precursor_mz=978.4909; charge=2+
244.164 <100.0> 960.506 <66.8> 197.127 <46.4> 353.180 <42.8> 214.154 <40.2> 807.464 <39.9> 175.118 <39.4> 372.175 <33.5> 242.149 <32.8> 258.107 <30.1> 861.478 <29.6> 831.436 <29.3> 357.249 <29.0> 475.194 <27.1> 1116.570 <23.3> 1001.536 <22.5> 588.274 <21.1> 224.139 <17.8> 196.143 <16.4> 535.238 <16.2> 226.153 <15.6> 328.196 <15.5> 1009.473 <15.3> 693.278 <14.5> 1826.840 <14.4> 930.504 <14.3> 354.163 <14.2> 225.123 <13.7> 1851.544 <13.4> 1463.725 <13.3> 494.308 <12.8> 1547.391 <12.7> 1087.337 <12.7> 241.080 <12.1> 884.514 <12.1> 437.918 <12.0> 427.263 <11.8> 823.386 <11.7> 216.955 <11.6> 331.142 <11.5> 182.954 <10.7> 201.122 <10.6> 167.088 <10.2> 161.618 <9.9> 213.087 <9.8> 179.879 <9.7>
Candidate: QLQENNLDAVC[Carbamidomethyl]SLNLPK (probable)
PTMs: carbamidomethylation on C11; Formula: C82H138N24O29S; Calculated mass: 1954.9782 Da; Bonds covered: 7 of 16; Protein: Xylose isomerase domain protein TIM barrel (Fjoh_4045, A5FCK9); Location: 55-71; Order not shown by the fragments: Q1-L2, Q3-L7, C11-N14, P16-K17
Matched peaks: a2 (214.15); b2-H2O (224.14); b2-NH3 (225.12); y2-H2O (226.15); b2 (242.15); y2 (244.16); internal-AVC[Carbamidomethyl] (331.14); b3-NH3 (353.18); y3 (357.25); internal-C[Carbamidomethyl]SLN (475.19); b7-NH3 (823.39); y7 (831.44); y8 (930.50); y9 (1001.54); y10 (1116.57)

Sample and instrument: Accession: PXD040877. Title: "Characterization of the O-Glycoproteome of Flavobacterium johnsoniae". This sample is of Flavobacterium johnsoniae UW101 origin. Recorded for this sample: strain: UW101; material: soluble fraction; extract: SDS-PAGE gel bands, trypsin digest. Digestion was done with trypsin. Data were collected on Orbitrap Fusion Lumos.